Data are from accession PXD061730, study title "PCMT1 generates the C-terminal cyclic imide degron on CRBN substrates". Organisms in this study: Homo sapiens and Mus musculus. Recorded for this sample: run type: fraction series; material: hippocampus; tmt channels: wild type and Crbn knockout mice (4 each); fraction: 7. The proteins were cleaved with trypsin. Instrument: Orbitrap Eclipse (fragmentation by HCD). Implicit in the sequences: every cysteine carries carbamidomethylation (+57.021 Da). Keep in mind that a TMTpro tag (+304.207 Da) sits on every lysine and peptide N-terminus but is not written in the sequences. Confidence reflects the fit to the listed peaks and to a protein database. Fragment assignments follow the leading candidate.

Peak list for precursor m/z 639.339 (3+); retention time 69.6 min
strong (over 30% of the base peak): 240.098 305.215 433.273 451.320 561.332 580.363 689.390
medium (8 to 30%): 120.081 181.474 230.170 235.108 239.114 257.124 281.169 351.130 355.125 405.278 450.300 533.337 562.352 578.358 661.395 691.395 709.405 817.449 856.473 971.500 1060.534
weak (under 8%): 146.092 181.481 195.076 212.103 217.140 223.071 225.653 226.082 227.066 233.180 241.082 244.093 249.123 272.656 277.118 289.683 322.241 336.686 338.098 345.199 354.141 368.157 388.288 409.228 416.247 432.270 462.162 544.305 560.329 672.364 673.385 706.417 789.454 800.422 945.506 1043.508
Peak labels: y1 +K = 451.320, y2 +E = 580.363, y3 +E = 709.405, y4 +F = 856.473, y5 +D = 971.500, b1 +Q = 433.273, b2 +Q = 561.332, b3 +Q = 689.390, b4 +Q = 817.449, b5 +Q = 945.506, b6 +D = 1060.534, y2-18 = 562.352, y3-18 = 691.395, b2-17 = 544.305, b3-17 = 672.364, b4-17 = 800.422, b6-17 = 1043.508, a1 = 405.278, a2 = 533.337, a3 = 661.395, a4 = 789.454, int(QD) = 244.093, int(FE-28) = 249.123, int(QQ) = 257.124, int(FE) = 277.118, immonium F = 120.081, cleaved tag = 305.215
Peptide call: QQQQQDFEEK
Posterior probability: 0.99
Modifications: only the fixed ones
Elemental formula: C70[13C]14H132N18[15N]4O28
Calculated mass: 1914.9933 Da
Share of listed intensity explained: 68%
Bond coverage: 9 of 9
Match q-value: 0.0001
Source protein: Rab GTPase-binding effector protein 2 (Rabep2, Q91WG2)
Location: 96-105
Organism: Mus musculus
Observed mass: 1914.995 Da
Residues the ladder does not order: none